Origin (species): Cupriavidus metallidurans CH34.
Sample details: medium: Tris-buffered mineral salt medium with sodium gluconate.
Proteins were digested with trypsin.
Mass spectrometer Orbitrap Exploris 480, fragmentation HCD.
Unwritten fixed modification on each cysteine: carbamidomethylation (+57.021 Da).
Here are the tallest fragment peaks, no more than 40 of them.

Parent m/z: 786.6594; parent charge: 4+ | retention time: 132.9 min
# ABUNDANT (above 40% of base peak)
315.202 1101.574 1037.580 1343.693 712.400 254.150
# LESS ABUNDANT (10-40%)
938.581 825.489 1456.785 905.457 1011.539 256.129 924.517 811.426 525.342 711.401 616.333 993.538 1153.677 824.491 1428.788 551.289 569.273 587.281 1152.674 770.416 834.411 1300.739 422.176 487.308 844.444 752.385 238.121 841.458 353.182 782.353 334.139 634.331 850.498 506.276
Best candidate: VTERPEVISFAGGLPSPASFPVAAM(ox)EAAVAR - highly likely, 90%
Modifications: oxidation on M25; Precursor mass error: -1.2 ppm; Explained intensity: 48%; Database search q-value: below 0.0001; Source protein: Aminotransferase family protein (Rmet_2513, Q1LKD6); Neutral mass: 3142.608 Da
Assigned peaks: 238.121 int(SPA-H2O), 256.129 int(SPA), 353.182 int(PSPA), 506.276 b(9)++, 551.289 y(11)++, 587.281 int(PSPASF), 616.333 y(6), 752.385 y(15)++, 770.416 y(8)-CH4SO, 811.426 b(7), 834.411 y(8), 844.444 y(17)++, 905.457 y(9), 924.517 b(8), 993.538 b(9)-H2O, 1011.539 b(9), 1101.574 y(11), 1343.693 b(13), 1428.788 a(14), 1456.785 b(14)
Probable co-eluting peptide: LSAFDVILGEPIPAK/2 at m/z 785.45, with 315.202 y(3), 525.342 y(5), 711.401 y(7), 824.491 y(8)